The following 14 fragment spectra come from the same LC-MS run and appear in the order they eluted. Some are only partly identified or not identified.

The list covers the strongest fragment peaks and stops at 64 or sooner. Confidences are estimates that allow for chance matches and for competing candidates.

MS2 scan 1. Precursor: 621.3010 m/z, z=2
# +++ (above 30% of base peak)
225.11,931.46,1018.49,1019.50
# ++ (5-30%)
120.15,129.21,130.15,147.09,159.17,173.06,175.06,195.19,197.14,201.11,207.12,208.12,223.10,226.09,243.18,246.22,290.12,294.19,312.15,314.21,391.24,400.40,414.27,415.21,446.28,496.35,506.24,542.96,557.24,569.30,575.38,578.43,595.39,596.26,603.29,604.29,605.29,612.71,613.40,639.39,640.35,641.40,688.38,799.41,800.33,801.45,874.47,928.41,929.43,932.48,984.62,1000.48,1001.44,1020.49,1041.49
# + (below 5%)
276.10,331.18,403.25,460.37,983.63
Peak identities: a2 (173.06), y1 (175.06), b2 (201.11), y2 (246.22), b3 (314.21), y7++ (400.40), y4 (414.27), b5 (603.29), y6 (639.39), y7 (799.41), a7 (800.33), y8 (928.41), y8 iso1 (929.43), y9 (1041.49)
Proposed peptides:
1. AELQ(deam)C(cam)PQPAAR (75%)
2. AELQC(cam)PQ(deam)PAAR (20%)
The peaks do not settle the modification site.
Measured neutral mass: 1240.587 Da

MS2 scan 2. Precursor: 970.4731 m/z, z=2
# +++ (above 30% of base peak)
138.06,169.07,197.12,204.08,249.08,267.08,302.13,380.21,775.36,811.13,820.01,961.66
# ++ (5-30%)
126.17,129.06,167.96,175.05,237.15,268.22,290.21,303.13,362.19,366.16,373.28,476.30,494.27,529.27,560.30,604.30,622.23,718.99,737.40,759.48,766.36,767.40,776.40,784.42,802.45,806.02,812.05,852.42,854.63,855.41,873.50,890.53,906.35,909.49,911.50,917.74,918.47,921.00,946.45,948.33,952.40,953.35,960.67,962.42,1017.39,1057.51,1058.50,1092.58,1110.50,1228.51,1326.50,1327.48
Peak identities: b2-H2O (249.08), b2 (267.08), y3 (302.13), b3-H2O (362.19), y4 (373.28), b3 (380.21), b4-H2O (476.30), b4 (494.27), b5-H2O (604.30), b5 (622.23), b7 (766.36), b15++ (820.01), precursor-H2O++ (961.66), b10-H2O (1092.58), b10 (1110.50), b12 (1326.50), b12 iso1 (1327.48)
Proposed peptides:
1. EHLNQGSSQETDKLAPVS (99%)
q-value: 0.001
Measured neutral mass: 1938.932 Da

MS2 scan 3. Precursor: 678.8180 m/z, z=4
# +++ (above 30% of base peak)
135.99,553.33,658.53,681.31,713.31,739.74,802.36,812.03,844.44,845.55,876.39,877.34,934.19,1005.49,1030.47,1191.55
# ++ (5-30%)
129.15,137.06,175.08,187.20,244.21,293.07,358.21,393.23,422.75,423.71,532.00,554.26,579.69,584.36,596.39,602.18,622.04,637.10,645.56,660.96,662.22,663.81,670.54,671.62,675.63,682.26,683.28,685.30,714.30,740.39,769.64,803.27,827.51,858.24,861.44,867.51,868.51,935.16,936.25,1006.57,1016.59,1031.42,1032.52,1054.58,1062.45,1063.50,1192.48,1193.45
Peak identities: y1-H2O (129.15), imm. Y (135.99), y3++ (187.20), y2 (244.21), b5 (584.36), y11++ (658.53), y12++ (739.74), y6 (740.39), y14++ (812.03), y15++ (876.39), y16++ (934.19), y9 (1054.58)
Proposed peptides:
1. IQKVDVYDEGSYTC(cam)SVQTQ(deam)HEPK (85%)
2. IQKVDVYDEGSYTC(cam)SVQ(deam)TQHEPK (5%)
The peaks do not settle the modification site.
Measured neutral mass: 2711.243 Da

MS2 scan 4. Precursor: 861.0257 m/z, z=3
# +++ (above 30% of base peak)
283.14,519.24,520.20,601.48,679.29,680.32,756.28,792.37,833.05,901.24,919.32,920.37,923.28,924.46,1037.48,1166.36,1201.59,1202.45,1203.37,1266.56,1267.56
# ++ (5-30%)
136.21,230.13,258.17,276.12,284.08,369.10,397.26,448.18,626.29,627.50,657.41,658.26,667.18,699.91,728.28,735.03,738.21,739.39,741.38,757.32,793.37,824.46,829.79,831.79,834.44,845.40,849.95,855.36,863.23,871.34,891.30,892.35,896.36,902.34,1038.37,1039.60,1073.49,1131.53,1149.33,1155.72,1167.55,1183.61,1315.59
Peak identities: imm. Y (136.21), y2-H2O (258.17), y2 (276.12), y4 (448.18), y5 (519.24), b10++ (601.48), b11++ (658.26), b5-H2O (667.18), y6 (679.29), y6 iso1 (680.32), a6 (728.28), b6-H2O (738.21), b6-H2O iso1 (739.39), b6 (756.28), b6 iso1 (757.32), y7 (792.37), y7 iso1 (793.37), b14++ (829.79), y15++ (831.79), precursor-H2O+++ (855.36), a7 (891.30), b7 (919.32), b7 iso1 (920.37), y8 (923.28), y8 iso1 (924.46), y9 (1037.48), y9 iso1 (1038.37), y10 (1166.36), y10 iso1 (1167.55), b10 (1201.59), b10 iso1 (1202.45), y11 (1267.56)
Proposed peptides:
1. EEC(cam)EHAYPGQITQ(deam)NMLC(cam)AGDEK (60%)
2. EEC(cam)EHAYPGQITQN(deam)MLC(cam)AGDEK (30%)
3. EEC(cam)EHAYPGQ(deam)ITQNMLC(cam)AGDEK (5%)
The peaks do not settle the modification site.
Measured neutral mass: 2580.055 Da

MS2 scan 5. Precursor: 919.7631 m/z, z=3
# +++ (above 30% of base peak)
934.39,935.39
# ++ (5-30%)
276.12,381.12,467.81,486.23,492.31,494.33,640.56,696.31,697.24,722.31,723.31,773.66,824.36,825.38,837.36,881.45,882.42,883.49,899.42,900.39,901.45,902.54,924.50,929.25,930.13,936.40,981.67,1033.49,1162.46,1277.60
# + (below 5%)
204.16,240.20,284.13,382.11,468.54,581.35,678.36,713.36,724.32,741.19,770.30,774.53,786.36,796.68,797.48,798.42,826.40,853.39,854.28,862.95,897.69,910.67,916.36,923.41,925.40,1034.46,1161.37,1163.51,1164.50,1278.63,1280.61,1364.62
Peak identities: y2 (276.12), y8++ (467.81), y4 (492.31), y6 (722.31), y6 iso1 (723.31), b7 (786.36), y7 (837.36), b16-H2O++ (853.39), b8 (899.42), y8-H2O (916.36), y17++ (929.25), y8 (934.39), y8 iso1 (935.39), y9 (1033.49), y10 (1162.46), y10 iso1 (1163.51), y11 (1277.60), y11 iso1 (1278.63), y12 (1364.62)
Proposed peptides:
1. EGVQKEDIPPADLSDQ(deam)VPDTESETR isolated at M+1 (85%)
Measured neutral mass: 2756.267 Da (M+1 peak)

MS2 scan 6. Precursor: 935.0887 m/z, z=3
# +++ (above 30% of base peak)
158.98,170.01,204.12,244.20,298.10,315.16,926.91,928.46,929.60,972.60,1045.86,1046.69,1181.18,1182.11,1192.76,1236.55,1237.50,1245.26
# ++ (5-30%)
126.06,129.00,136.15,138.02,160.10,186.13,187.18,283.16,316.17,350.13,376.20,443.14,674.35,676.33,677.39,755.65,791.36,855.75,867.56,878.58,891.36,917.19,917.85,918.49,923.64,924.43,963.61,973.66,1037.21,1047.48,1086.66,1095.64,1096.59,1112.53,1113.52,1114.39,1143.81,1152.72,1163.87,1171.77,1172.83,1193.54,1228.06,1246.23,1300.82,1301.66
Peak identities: y1-H2O (129.00), imm. Y (136.15), imm. W (158.98), b2-NH3 (298.10), b2 (315.16), y3 (376.20), b3 (443.14), y5 (676.33), y12++ or b19+++ (755.65), y6 (791.36), y7 (928.46), y17++ (1045.86), y9 (1112.53), y9 iso1 (1113.52)
Proposed peptides:
1. WQQGNVFSC(cam)SVMHEALHN(deam)HYTQK isolated at M+1 (70%)
Measured neutral mass: 2802.244 Da (M+1 peak)

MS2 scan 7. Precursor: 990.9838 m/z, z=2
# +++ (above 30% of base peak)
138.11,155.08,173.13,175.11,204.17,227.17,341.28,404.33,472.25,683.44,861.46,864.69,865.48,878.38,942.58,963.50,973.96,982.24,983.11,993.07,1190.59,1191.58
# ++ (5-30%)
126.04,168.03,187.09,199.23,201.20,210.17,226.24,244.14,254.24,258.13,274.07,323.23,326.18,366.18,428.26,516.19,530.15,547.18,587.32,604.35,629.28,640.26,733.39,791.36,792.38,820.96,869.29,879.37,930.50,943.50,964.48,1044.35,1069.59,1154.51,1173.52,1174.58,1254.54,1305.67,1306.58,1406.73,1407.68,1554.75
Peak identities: b2 (155.08), y1 (175.11), a3 (226.24), b3 (254.24), b4-H2O (323.23), b4 (341.28), y3 (404.33), b5 (428.26), y5-NH3 (587.32), y5 (604.35), y6 (733.39), b8 (791.36), y14++ (820.96), y7 (861.46), y15++ (864.69), b9 (878.38), b9 iso1 (879.37), y17++ (942.58), precursor-H2O++ (982.24), y10-NH3 (1173.52), y10 (1190.59), y10 iso1 (1191.58), y11 (1305.67), y11 iso1 (1306.58), y12 (1406.73), y12 iso1 (1407.68)
Proposed peptides:
1. PGVSSFTDSNQQESITKR (99%)
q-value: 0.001
Measured neutral mass: 1979.953 Da

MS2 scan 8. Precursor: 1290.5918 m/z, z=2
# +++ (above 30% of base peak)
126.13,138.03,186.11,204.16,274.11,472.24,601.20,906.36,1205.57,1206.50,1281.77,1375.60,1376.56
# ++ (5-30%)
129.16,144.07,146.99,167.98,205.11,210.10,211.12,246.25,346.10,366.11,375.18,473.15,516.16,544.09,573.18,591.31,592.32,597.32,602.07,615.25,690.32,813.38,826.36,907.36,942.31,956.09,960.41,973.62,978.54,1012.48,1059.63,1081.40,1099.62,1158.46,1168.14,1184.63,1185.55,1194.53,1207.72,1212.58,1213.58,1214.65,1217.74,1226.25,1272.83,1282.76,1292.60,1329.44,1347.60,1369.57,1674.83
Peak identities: y1-H2O (129.16), y1 (146.99), y2 (246.25), y3 (375.18), b4 (472.24), b4 iso1 (473.15), a5 (573.18), y5 (591.31), b5 (601.20), b5 iso1 (602.07), y6 (690.32), b7 (826.36), y8 (906.36), y8 iso1 (907.36), b8 (1012.48), b9-H2O (1081.40), b9 (1099.62), b20++ (1168.14), a10 (1184.63), b10-H2O (1194.53), y11 (1205.57), y11 iso1 (1206.50), b10 (1212.58), b10 iso1 (1213.58), y21++ (1226.25), precursor-H2O++ (1281.77), a11 (1347.60), b11 (1375.60), b11 iso1 (1376.56), b14 (1674.83)
Proposed peptides:
1. ERADEPQWSLYPSDSQ(deam)VSEEVK (98%)
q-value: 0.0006
Measured neutral mass: 2579.169 Da

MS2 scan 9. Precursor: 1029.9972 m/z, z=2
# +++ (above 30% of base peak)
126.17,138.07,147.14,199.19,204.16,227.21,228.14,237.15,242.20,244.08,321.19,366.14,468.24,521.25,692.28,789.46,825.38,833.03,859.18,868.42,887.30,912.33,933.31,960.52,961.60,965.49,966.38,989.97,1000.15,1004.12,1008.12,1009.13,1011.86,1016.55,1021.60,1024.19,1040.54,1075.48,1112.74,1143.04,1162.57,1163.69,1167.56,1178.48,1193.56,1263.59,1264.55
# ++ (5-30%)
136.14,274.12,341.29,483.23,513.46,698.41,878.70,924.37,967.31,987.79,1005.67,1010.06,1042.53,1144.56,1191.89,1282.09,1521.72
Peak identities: y1 (147.14), a2 (199.19), b2 (227.21), b4 (468.24), y6 (692.28), y9 (960.52), y9 iso1 (961.60), y10 (1075.48), y11-H2O (1144.56), y11 (1162.57), y11 iso1 (1163.69), y12 (1263.59)
Proposed peptides:
1. LLIQAEQTSDGPNPCDMVK (90%)
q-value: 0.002
Measured neutral mass: 2057.980 Da

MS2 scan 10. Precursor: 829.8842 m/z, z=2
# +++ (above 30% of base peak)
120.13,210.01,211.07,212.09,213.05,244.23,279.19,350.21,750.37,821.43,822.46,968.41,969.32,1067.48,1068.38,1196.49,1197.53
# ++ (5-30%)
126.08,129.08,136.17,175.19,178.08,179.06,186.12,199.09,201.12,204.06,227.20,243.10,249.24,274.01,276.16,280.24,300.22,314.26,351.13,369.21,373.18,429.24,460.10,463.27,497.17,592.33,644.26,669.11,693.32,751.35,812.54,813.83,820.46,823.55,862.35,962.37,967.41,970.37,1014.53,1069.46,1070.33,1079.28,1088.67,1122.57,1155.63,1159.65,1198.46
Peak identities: imm. F (120.13), y1 (175.19), b2 (279.19), b3 (350.21), b3 iso1 (351.13), b4 (463.27), b5 (592.33), y7 (693.32), y8 (750.37), y8 iso1 (751.35), b7-H2O (820.46), y9 (821.43), y9 iso1 (822.46), y10 (968.41), y10 iso1 (969.32), y11 (1067.48), y11 iso1 (1068.38), y12 (1196.49), y12 iso1 (1197.53)
Proposed peptides:
1. YDALEVFAGSGTSGQ(deam)R (90%)
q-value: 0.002
Measured neutral mass: 1657.754 Da

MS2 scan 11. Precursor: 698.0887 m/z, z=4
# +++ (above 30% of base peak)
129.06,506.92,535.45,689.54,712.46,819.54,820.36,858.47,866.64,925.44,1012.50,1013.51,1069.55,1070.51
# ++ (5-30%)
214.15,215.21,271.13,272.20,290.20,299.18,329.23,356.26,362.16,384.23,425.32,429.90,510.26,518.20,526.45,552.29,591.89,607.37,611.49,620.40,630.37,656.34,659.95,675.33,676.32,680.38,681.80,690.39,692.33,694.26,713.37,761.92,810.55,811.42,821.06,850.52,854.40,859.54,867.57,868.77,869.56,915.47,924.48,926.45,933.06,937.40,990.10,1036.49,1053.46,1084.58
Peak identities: y1-H2O (129.06), b2-H2O (271.13), b2-NH3 (272.20), y4 (552.29), b10++ (607.37), y5 or b12++ (712.46), b13++ (761.92), b14-H2O++ (810.55), y6 (811.42), b14++ (819.54), y7 (925.44), y7 iso1 (926.45), b16++ (933.06), b17++ (990.10), y8 (1053.46), b9 (1084.58)
Proposed peptides:
1. C(cam)KPVN(deam)TFVHEPLVDVQNVC(cam)FQ(deam)EK (75%)
Measured neutral mass: 2788.326 Da

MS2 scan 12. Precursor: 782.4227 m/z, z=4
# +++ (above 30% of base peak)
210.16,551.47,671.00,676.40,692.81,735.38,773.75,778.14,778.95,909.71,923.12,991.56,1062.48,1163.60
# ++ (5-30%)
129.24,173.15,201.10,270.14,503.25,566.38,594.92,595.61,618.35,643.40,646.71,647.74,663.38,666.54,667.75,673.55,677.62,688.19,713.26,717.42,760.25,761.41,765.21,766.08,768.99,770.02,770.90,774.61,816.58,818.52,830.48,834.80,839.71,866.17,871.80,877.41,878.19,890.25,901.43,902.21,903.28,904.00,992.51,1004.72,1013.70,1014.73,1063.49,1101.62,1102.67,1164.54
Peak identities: y9++ (551.47), y10++ (594.92), y11++ (663.38), b19+++ (676.40), b14++ (760.25), precursor-H2O++++ (778.14), b15++ (816.58), y7 (818.52), y22+++ (834.80), b16++ (866.17), y23+++ (877.41), b17++ (901.43), y24+++ (923.12), b9-NH3 (991.56), b9-NH3 iso1 (992.51), y8 or b19-H2O++ (1004.72), b19++ (1013.70), b20++ (1062.48), y9 (1101.62), y9 iso1 (1102.67)
Proposed peptides:
1. SCGLHQLLRGPEVQLVAHSPWLKDSLSR (90%)
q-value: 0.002
Measured neutral mass: 3125.662 Da

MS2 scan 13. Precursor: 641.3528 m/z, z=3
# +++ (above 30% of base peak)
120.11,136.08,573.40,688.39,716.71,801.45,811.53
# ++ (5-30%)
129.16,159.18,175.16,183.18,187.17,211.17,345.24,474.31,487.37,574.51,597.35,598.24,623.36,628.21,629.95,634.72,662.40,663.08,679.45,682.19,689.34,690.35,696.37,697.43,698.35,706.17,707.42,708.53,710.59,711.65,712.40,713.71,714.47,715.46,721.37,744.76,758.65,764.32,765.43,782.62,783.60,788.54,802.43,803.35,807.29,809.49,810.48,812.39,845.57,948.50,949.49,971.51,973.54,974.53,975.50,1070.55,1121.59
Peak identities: imm. F (120.11), imm. Y (136.08), y1 (175.16), y3 (345.24), y4 (474.31), y5 (573.40), y5 iso1 (574.51), y11++ (663.08), b7-H2O (679.45), y6 (688.39), y6 iso1 (689.34), b7 (697.43), y7 (801.45), y7 iso1 (802.43), b8 (811.53), b8 iso1 (812.39), y8 (948.50), y8 iso1 (949.49), b9 (974.53), b9 iso1 (975.50), b10 (1121.59)
Proposed peptides:
1. KQ(deam)IVAGVNYFLDVELGR (55%)
2. KQIVAGVN(deam)YFLDVELGR (25%)
3. KQIVAGVNYFLDVELGR isolated at M+1 (10%)
Measured neutral mass: 1921.037 Da

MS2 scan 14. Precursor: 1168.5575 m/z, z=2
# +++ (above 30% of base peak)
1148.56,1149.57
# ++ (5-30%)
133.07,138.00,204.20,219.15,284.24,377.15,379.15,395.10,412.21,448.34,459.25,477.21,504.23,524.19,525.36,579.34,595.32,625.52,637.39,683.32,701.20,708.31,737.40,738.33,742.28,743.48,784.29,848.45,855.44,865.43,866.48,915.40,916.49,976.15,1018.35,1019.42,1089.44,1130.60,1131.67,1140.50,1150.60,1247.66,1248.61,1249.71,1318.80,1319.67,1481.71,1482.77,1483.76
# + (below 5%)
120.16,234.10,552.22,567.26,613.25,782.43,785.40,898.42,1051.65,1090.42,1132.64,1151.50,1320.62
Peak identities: imm. F (120.16), b2 (219.15), y2 (234.10), b3 (379.15), y4 (448.34), y5 (579.34), b5-H2O (595.32), b5 (613.25), y7 (737.40), y7 iso1 (738.33), b6 (742.28), y8-NH3 (848.45), b7 (855.44), y8 (865.43), y8 iso1 (866.48), b8 (1018.35), b8 iso1 (1019.42), y9 (1051.65), b9 (1089.44), b9 iso1 (1090.42), y10-H2O (1130.60), y10 (1148.56), y10 iso1 (1149.57), y11 (1247.66), y11 iso1 (1248.61), y12 (1318.80), y12 iso1 (1319.67), y13 (1481.71), y13 iso1 (1482.77)
Proposed peptides:
1. AFC(cam)SFQ(deam)IYAVPWQGTMTLSK (99%)
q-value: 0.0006
Measured neutral mass: 2335.100 Da

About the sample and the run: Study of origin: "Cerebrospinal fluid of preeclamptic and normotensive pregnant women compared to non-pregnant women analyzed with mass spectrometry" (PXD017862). Taxonomy: Homo sapiens. Conditions of this sample: material: cerebrospinal fluid; clinical group: non-pregnant. Digestion was done with trypsin. Fragment spectra were generated by HCD and measured on Orbitrap Fusion Lumos. Low-resolution MS/MS; allow 0.5 m/z on fragment masses.